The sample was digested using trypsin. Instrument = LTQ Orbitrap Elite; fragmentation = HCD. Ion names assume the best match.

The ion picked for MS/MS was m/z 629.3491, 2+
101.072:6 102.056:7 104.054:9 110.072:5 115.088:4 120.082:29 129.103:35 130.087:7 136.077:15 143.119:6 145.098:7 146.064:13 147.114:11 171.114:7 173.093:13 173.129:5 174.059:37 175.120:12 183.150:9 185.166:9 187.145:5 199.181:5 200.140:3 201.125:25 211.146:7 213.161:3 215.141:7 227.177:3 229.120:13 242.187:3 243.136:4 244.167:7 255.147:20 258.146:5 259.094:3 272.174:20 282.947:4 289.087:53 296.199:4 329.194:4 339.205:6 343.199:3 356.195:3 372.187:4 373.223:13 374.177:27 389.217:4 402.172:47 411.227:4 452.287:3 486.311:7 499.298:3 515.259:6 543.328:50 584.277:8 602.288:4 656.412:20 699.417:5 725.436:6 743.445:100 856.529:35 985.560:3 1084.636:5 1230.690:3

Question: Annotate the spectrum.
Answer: 175.120 y1 +R, 272.174 y2 +P, 373.223 y3 +T, 486.311 y4 +L, 543.328 y5 +G, 656.412 y6 +L, 743.445 y7 +S, 856.529 y8 +I, 1084.636 y10 +DL, 174.059 b1 +(+42.01)-M, 289.087 b2 +D, 402.172 b3 +L, 515.259 b4 +I, 602.288 b5 +S, 255.147 y2-NH3, 356.195 y3-NH3, 725.436 y7-H2O, 584.277 b5-H2O, 146.064 a1, 374.177 a3, 143.119 internal-LG-CO, 171.114 internal-LG, 173.129 internal-IS-CO, 187.145 internal-LT-CO, 199.181 internal-LI-CO, 201.125 internal-IS, 215.141 internal-LT, 227.177 internal-LI, 229.120 internal-DL, 258.146 internal-SLG, 104.054 imm. M

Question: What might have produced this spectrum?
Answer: (+42.01)-MDLISLGLTPR
How sure: firm

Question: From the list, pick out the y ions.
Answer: y1, y2, y3, y4, y5, y6, y7, y8 and y10.

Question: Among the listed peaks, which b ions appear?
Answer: b1, b2, b3, b4 and b5.

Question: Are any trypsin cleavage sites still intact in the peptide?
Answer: Count: 0.

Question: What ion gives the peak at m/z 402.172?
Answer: m/z 402.172 represents b3, namely the first 3 residues (MDL), charge 1+.